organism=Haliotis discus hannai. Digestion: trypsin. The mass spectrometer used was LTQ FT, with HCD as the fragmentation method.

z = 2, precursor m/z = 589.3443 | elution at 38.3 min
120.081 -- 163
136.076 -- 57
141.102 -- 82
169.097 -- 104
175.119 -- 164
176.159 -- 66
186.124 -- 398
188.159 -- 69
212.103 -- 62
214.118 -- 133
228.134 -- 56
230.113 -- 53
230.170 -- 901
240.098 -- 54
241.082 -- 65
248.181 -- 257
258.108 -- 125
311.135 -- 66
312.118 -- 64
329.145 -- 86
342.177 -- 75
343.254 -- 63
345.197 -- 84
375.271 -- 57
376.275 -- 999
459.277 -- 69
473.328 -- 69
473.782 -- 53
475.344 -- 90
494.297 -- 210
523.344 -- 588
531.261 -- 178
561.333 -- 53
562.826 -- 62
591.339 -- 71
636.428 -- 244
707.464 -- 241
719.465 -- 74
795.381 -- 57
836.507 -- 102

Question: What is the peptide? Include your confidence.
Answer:
- NVQEALFK[TMT6plex]	very high

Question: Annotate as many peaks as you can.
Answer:
y(1): 376.275
y(2): 523.344
y(3): 636.428
y(4): 707.464
y(5): 836.507
b(2): 214.118
b(3): 342.177
y(6)-H2O^2+: 473.782
a(2): 186.124
int(VQ): 228.134
int(QE-CO): 230.113
int(QE-H2O): 240.098
int(QE): 258.108
int(QEA-H2O): 311.135
int(QEA): 329.145
imm F: 120.081
tag ion: 230.170

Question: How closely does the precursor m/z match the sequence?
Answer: Expected m/z 589.3426; deviation +3.0 ppm.

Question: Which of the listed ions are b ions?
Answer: b2 and b3.